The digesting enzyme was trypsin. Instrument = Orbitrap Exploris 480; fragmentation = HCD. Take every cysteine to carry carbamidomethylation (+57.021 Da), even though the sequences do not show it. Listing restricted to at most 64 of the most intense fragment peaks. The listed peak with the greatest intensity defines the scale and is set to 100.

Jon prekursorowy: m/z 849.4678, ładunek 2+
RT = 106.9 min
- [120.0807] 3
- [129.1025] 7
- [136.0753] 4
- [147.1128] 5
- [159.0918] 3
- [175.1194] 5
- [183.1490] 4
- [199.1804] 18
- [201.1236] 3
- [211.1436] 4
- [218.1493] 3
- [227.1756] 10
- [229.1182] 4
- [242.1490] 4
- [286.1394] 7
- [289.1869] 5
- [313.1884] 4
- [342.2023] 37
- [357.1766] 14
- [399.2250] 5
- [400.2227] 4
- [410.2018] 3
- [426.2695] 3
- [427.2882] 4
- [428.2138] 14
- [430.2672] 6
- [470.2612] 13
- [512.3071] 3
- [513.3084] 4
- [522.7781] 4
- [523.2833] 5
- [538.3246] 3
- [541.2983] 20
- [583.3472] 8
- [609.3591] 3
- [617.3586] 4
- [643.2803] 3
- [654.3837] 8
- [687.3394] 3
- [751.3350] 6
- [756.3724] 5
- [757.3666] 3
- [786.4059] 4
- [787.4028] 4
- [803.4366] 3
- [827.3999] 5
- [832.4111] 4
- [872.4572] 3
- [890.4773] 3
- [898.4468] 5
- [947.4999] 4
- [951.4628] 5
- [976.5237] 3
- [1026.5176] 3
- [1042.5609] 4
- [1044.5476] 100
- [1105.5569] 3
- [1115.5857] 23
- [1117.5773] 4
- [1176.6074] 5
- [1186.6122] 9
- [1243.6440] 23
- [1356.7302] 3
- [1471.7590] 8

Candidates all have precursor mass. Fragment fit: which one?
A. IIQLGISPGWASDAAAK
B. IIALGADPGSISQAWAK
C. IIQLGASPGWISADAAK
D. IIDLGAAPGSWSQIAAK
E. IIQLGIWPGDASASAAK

Answer: D
Totals of matched b and y ions: 6 for A, 10 for B, 5 for C, 19 for D and 5 for E.

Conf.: very strong, 99%
Assigned peaks: 129.1025 is y1-H2O, 147.1128 is y1, 159.0918 is Imm-W, 199.1804 is a2, 201.1236 is y2-NH3, 218.1493 is y2, 227.1756 is b2, 229.1182 is int ID, 242.1490 is int QI, 286.1394 is int DLG, 289.1869 is y3, 313.1884 is int QIA, 342.2023 is b3, 357.1766 is int DLGA, 399.2250 is int IDLG, 400.2227 is int SQIA, 512.3071 is b5, 513.3084 is y5-NH3, 522.7781 is y10++, 583.3472 is b6, 617.3586 is y6, 643.2803 is int PGSWSQ, 654.3837 is b7, 803.4366 is y7, 872.4572 is y8-H2O, 890.4773 is y8, 947.4999 is y9, 1044.5476 is y10, 1115.5857 is y11, 1186.6122 is y12, 1243.6440 is y13, 1356.7302 is y14, 1471.7590 is y15